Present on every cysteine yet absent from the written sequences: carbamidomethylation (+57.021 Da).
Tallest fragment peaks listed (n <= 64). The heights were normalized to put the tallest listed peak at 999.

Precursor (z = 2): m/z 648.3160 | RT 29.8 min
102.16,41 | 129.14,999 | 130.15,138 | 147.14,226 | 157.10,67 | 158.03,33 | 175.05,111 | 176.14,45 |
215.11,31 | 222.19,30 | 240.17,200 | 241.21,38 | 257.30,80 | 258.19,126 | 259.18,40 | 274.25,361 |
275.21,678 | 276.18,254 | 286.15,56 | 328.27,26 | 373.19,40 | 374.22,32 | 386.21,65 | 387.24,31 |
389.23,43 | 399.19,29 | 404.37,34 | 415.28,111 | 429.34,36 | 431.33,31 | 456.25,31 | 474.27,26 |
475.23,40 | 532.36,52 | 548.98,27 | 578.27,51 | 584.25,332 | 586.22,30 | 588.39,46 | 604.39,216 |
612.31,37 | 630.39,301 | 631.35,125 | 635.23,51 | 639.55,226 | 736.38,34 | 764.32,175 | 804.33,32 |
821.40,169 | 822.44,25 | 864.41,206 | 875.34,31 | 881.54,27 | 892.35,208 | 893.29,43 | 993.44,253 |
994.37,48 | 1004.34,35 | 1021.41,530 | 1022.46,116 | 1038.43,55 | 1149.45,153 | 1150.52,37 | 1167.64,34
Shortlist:
  REEYGEGAEKK (prob. 0.99)
Modifications: none
Calculated mass: 1294.6153 Da
Precursor error: +1.6 ppm
Share of listed intensity explained: 61%
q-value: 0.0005
Measured neutral mass: 1294.617 Da
Residues whose order the peaks leave open: R1-E2
Peak annotations: 147.14 [y1]; 275.21 [y2]; 404.37 [y3]; 475.23 [y4]; 532.36 [y5]; 881.54 [y8]; 286.15 [b2]; 415.28 [b3]; 578.27 [b4]; 635.23 [b5]; 764.32 [b6]; 821.40 [b7]; 892.35 [b8]; 1021.41 [b9]; 1149.45 [b10]; 386.21 [y3-H2O]; 804.33 [b7-NH3]; 875.34 [b8-NH3]; 1004.34 [b9-NH3]; 129.14 [a1]; 736.38 [a6]; 258.19 [a2 or y2-NH3]; 864.41 [y8-NH3 or a8]; 993.44 [y9-NH3 or a9]; 639.55 [precursor-H2O(2+)]; 822.44 [b7 13C]; 893.29 [b8 13C]; 1022.46 [b9 13C]; 1150.52 [b10 13C]

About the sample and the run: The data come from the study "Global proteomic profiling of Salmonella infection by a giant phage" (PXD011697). This sample is of Salmonella phage SPN3US origin. Experimental condition: material: cells; medium: M9CA medium with glucose. The digesting enzyme was trypsin. The spectra were recorded on Orbitrap Fusion Lumos. Fragment m/z values are accurate only to about 0.5.